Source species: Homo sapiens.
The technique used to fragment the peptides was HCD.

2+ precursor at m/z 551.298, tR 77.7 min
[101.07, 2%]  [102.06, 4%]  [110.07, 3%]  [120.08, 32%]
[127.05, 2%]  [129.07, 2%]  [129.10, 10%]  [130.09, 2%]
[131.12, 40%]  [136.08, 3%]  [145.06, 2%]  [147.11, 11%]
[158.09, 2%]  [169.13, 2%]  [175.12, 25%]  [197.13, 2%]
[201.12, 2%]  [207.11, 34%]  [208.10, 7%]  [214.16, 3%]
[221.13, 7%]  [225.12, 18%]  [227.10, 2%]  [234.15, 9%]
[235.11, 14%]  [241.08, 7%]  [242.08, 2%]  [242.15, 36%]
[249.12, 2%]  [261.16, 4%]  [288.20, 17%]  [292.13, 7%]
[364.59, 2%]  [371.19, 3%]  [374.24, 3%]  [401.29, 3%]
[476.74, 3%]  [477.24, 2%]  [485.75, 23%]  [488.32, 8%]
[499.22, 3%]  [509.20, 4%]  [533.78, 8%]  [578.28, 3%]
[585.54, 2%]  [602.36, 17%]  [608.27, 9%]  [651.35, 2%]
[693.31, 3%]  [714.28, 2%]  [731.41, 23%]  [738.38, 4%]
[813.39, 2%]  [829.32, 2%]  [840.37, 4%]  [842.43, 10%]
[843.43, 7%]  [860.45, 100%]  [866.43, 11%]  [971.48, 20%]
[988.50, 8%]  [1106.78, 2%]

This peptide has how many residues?
Residues: 9.

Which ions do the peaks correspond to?
101.07 (imm Q), 102.06 (imm E), 158.09 (y1-NH3), 175.12 (y1), 201.12 (internal SI), 214.16 (a2), 225.12 (b2-NH3), 242.15 (b2), 288.20 (y2), 371.19 (b3), 401.29 (y3), 485.75 (y8-H2O(2+)), 488.32 (y4), 602.36 (y5), 731.41 (y6), 842.43 (y7-H2O), 843.43 (y7-NH3), 860.45 (y7), 971.48 (y8-NH3), 988.50 (y8)

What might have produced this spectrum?
* LQQ[Deamidated]ENSILR (99%)